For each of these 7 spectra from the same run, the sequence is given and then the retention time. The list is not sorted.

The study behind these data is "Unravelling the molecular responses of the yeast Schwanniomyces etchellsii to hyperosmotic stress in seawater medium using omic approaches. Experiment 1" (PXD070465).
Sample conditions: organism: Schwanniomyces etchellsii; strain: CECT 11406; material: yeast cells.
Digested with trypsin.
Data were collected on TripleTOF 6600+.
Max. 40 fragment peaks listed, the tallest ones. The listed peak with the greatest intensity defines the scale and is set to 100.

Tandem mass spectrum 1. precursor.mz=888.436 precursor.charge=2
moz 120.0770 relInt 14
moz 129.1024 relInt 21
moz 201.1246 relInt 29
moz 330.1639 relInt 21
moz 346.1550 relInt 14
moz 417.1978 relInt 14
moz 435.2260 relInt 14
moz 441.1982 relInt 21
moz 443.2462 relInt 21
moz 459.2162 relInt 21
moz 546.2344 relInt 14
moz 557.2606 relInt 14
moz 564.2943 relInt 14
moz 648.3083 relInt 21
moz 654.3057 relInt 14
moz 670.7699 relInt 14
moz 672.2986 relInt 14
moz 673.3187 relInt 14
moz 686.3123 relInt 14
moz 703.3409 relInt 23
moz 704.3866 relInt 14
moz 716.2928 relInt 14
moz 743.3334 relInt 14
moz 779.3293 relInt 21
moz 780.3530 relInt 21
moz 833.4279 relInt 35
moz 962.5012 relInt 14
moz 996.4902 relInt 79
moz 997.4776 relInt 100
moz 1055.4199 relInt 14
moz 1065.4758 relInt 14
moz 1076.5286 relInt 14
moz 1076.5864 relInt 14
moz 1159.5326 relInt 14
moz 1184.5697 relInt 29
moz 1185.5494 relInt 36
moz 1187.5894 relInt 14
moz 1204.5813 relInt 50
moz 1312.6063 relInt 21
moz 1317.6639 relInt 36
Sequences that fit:
1. SLEELQNEESVVNSAK - very strong
Fragment assignments:
y7: 704.3866
y8: 833.4279
y10: 1076.5286
y11: 1204.5813
y12: 1317.6639
b2: 201.1246
b3: 330.1639
b4: 459.2162
b10: 1159.5326
y1-H2O: 129.1024
b4-H2O: 441.1982
Recorded at 19.7 min

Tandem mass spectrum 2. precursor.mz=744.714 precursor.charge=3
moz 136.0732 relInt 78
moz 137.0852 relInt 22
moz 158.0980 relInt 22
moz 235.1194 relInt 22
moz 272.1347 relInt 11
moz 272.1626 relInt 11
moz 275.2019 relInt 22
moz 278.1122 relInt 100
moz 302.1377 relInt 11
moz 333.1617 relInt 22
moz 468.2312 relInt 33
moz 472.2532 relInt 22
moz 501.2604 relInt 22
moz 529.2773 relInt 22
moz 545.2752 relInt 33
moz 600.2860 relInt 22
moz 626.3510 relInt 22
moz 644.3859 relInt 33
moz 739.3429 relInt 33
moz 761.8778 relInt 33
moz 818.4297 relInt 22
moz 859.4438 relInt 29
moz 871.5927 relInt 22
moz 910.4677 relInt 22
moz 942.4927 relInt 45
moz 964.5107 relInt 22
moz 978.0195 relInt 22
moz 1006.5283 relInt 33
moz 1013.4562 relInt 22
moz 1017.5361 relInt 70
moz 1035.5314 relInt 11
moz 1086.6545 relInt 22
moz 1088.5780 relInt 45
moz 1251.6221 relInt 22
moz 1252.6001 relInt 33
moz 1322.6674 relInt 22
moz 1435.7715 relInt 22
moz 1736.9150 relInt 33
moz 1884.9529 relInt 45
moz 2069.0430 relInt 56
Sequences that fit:
1. YGGAFTISLAYAGTGNNDAIKK - very strong
Fragment assignments:
y10: 1017.5361
y11: 1088.5780
y12: 1251.6221
y13: 1322.6674
y14: 1435.7715
y16++: 818.4297
y17: 1736.9150
y18++: 942.4927
y19++: 978.0195
y20++: 1006.5283
y21: 2069.0430
b3: 278.1122
b9: 910.4677
y9-NH3++: 472.2532
int. SLA: 272.1626
Y immonium: 136.0732
Recorded at 24.9 min

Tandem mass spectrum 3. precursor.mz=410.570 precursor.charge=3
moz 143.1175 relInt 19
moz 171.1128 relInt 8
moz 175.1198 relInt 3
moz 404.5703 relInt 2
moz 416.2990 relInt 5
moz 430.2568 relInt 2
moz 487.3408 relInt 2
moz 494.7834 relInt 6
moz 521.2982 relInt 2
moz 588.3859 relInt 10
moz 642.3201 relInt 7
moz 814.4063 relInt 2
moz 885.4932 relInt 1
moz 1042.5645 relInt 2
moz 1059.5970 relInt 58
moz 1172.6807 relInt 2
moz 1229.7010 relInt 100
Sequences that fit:
1. GLAERDTAIKR - very strong
Fragment assignments:
y1: 175.1198
y3: 416.2990
y4: 487.3408
y5: 588.3859
y7++: 430.2568
y8++: 494.7834
y9: 1059.5970
y10: 1172.6807
b2: 171.1128
b6: 642.3201
b8: 814.4063
y9-NH3: 1042.5645
y9-H2O++: 521.2982
a2: 143.1175
precursor-H2O+++: 404.5703
precursor: 1229.7010
Recorded at 5.5 min

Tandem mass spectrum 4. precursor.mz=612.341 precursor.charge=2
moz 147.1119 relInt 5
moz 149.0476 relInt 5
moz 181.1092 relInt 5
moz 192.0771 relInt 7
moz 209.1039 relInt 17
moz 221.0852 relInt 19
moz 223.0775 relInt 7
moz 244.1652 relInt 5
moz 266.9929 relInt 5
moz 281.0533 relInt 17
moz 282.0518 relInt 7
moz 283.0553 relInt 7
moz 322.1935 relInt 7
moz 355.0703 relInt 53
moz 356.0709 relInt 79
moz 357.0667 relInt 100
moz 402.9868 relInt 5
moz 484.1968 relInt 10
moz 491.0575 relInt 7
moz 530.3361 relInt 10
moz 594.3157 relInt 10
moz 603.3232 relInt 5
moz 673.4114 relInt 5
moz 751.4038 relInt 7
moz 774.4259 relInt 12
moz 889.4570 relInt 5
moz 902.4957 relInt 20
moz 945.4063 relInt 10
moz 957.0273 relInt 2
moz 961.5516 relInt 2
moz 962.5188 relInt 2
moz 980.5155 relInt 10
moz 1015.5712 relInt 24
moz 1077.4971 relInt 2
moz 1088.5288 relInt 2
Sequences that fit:
1. AHIQTVTTQPK - very strong
Fragment assignments:
y1: 147.1119
y2: 244.1652
y7: 774.4259
y8: 902.4957
y9: 1015.5712
b2: 209.1039
b3: 322.1935
b7: 751.4038
b9: 980.5155
b9-H2O: 962.5188
a2: 181.1092
Recorded at 5.5 min

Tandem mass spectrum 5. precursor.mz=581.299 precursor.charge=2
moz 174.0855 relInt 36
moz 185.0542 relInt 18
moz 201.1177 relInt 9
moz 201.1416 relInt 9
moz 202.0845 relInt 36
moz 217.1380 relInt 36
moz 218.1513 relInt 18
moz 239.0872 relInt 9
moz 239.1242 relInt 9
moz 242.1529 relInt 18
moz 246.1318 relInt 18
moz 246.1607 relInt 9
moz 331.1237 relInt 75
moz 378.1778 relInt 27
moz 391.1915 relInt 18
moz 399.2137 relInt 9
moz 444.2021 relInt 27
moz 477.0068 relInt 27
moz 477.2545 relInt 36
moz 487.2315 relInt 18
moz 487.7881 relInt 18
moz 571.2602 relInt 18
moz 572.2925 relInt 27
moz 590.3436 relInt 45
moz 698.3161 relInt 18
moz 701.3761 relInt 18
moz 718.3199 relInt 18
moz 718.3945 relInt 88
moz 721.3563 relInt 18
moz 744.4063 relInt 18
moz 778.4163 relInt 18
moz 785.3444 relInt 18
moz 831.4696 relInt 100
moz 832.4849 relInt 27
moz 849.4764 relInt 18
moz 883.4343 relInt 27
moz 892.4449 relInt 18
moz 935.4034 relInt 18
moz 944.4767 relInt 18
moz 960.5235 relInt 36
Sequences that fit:
1. NSEIQLVC[+57.0215]AK - very strong
Fragment assignments:
y2: 218.1513
y3: 378.1778
y4: 477.2545
y5: 590.3436
y6: 718.3945
y7: 831.4696
y8: 960.5235
b2: 202.0845
b3: 331.1237
b4: 444.2021
y6-NH3: 701.3761
b2-NH3: 185.0542
a2: 174.0855
precursor-H2O++: 572.2925
int. IQ: 242.1529
Recorded at 14.5 min

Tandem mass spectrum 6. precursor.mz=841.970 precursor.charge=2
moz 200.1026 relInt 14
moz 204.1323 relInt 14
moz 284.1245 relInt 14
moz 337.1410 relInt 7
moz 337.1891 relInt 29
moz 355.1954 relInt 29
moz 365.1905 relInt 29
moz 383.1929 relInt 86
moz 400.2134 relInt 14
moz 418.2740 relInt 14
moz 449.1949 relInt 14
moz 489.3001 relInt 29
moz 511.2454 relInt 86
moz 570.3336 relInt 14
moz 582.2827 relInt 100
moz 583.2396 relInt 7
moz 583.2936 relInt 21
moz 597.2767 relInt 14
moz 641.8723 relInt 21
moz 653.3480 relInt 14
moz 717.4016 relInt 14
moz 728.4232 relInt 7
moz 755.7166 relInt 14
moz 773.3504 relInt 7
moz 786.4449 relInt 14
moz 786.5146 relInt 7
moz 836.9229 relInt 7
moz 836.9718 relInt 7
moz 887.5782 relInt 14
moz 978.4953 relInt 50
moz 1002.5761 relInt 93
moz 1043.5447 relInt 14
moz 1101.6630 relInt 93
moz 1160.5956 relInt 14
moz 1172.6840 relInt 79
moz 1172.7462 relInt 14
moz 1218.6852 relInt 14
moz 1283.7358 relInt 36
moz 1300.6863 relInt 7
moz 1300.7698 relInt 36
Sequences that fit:
1. [-17.0265]-QATVQAVDTVVVATLGK - very strong
Fragment assignments:
y2: 204.1323
y4: 418.2740
y5: 489.3001
y8: 786.5146
y10: 1002.5761
y11: 1101.6630
y12: 1172.6840
y13: 1300.7698
y16++: 786.4449
b3: 284.1245
b4: 383.1929
b5: 511.2454
b6: 582.2827
y13-NH3: 1283.7358
y13-H2O++: 641.8723
b10-H2O: 978.4953
a4: 355.1954
int. QA: 200.1026
Recorded at 39.4 min

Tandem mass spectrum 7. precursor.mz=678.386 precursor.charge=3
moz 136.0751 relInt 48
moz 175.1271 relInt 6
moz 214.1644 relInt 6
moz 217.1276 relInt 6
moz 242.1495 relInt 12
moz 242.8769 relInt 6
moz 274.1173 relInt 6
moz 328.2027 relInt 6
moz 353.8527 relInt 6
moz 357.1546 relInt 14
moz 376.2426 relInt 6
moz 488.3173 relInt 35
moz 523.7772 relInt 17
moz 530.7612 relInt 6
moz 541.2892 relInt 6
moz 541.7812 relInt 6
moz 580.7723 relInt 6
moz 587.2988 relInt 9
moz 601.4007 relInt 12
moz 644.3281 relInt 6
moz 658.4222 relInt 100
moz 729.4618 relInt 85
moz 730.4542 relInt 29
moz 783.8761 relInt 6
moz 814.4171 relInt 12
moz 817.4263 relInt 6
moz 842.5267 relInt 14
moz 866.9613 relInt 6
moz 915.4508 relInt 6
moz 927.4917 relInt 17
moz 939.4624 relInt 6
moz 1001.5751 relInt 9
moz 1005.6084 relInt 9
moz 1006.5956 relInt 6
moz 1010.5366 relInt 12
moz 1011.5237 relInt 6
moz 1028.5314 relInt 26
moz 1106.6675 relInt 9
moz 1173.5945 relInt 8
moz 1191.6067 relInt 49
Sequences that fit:
1. WSTPKDVITYLAGILTVR - very strong
Fragment assignments:
y4: 488.3173
y5: 601.4007
y6: 658.4222
y7: 729.4618
y9: 1005.6084
y10: 1106.6675
b2: 274.1173
b7: 814.4171
b8: 927.4917
b9: 1028.5314
b10: 1191.6067
b3-H2O: 357.1546
b9-H2O: 1010.5366
b9-NH3: 1011.5237
b10-H2O: 1173.5945
b10-H2O++: 587.2988
b11-NH3++: 644.3281
int. LAG: 242.1495
Y immonium: 136.0751
Recorded at 46.4 min